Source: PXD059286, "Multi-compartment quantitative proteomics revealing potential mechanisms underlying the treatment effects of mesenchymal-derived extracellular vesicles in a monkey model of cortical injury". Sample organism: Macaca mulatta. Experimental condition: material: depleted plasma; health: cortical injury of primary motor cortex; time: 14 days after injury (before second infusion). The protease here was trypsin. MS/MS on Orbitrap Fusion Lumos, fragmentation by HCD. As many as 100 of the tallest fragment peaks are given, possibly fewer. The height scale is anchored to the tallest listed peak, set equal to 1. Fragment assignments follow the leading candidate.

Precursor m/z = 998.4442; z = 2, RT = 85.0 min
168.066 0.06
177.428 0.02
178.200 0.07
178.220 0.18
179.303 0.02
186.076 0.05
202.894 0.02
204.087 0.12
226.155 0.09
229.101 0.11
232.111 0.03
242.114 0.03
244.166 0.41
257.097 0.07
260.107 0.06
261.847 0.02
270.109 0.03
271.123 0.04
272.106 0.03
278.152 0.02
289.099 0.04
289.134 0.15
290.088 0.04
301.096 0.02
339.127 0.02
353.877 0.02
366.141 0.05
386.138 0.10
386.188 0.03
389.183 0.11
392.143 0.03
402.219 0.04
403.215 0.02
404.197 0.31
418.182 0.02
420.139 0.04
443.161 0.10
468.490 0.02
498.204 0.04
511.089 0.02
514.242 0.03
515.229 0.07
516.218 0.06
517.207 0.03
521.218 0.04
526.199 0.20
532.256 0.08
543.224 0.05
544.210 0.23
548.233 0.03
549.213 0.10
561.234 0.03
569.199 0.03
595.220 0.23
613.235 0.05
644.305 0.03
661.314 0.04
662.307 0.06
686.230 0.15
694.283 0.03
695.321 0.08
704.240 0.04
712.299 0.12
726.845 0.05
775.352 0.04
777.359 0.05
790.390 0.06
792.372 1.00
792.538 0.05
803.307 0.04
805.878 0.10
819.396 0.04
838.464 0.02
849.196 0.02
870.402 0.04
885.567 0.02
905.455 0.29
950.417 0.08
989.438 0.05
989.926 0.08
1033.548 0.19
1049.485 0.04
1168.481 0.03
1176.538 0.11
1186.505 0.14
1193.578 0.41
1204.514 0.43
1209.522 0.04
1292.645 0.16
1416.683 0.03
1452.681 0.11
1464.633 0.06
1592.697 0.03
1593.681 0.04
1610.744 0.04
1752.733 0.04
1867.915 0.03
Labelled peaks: 792.372 [y6] | 1204.514 [b10] | 244.166 [y2] | 1193.578 [y9] | 404.197 [y3] | 905.455 [y7] | 544.210 [b5] | 526.199 [b5-18] | 1033.548 [y8] | 1292.645 [y10] | 289.134 [int. C[+57.0215]K] | 686.230 [b6-18] | 1186.505 [b10-18] | 229.101 [a2] | 389.183 [int. PYQ] | 1452.681 [y11] | 805.878 [y13(2+)] | 386.138 [b3] | 443.161 [b4] | 549.213 [int. PYQC[+57.0215]] | 226.155 [y2-18] | 989.926 [precursor-17(2+)] | 532.256 [y4] | 695.321 [y5] | 515.229 [y4-17] | 257.097 [b2] | 260.107 [int. C[+57.0215]V] | 1464.633 [b12] | 726.845 [y11(2+)] | 777.359 [y12(2+)] | 989.438 [precursor-18(2+)] | 803.307 [b7] | 1752.733 [b14] | 775.352 [y6-17] | 1610.744 [y13] | 870.402 [y14(2+)] | 420.139 [int. C[+57.0215]VC[+57.0215]] | 289.099 [int. QC[+57.0215]] | 402.219 [int. C[+57.0215]KL] | 704.240 [b6] | 386.188 [y3-18] | 232.111 [int. C[+57.0215]V-28] | 514.242 [y4-18] | 548.233 [int. C[+57.0215]VC[+57.0215]K] | 1592.697 [b13]
Sequence: C[+39.9949]IEGTC[+57.0215]VC[+57.0215]KLPYQC[+57.0215]PK (confidence 75%)
Precursor neutral mass: 1994.874 Da